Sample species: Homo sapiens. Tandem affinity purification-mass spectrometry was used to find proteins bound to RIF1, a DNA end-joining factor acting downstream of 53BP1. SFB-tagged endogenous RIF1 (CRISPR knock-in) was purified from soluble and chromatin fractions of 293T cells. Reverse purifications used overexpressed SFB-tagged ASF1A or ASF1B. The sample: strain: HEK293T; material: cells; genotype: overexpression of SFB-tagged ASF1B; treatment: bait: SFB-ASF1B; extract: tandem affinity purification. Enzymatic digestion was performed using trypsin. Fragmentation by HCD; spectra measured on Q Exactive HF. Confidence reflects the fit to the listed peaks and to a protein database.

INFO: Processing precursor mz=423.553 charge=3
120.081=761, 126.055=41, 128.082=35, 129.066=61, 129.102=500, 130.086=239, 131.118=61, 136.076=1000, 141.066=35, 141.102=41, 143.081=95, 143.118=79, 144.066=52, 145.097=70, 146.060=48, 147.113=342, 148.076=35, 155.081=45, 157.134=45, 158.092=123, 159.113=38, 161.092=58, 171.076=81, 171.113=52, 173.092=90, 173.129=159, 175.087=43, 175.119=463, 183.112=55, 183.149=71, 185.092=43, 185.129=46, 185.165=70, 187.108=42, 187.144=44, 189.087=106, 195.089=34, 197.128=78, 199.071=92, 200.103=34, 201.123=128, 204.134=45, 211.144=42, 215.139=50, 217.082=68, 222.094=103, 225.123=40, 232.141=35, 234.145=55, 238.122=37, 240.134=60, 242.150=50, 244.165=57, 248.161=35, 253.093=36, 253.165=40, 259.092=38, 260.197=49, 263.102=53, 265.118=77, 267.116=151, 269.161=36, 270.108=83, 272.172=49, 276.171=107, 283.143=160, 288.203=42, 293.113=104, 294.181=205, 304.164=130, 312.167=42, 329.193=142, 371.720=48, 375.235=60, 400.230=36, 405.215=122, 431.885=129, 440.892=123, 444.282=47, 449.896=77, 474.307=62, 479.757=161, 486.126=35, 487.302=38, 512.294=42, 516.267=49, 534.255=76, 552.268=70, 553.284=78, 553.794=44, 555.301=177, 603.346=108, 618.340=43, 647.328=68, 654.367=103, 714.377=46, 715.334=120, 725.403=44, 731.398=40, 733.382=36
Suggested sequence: YFDTAVSRPGR
P(correct): 99%
Modified residues: none | Monoisotopic mass: 1267.6309 Da | Share of listed intensity explained: 33% | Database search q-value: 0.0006 | Precursor neutral mass: 1267.637 Da | Order not shown by the fragments: Y1-F2, D3-T4, A5-R8
Interpreted peaks: 120.081 [imm(F)], 136.076 [imm(Y)], 158.092 [y1-NH3], 175.119 [y1], 232.141 [y2], 283.143 [a2], 312.167 [y3-NH3], 329.193 [y3], 371.720 [y7(2+)], 479.757 [y9(2+)], 555.301 [y5-NH3], 654.367 [y6-NH3], 725.403 [y7-NH3]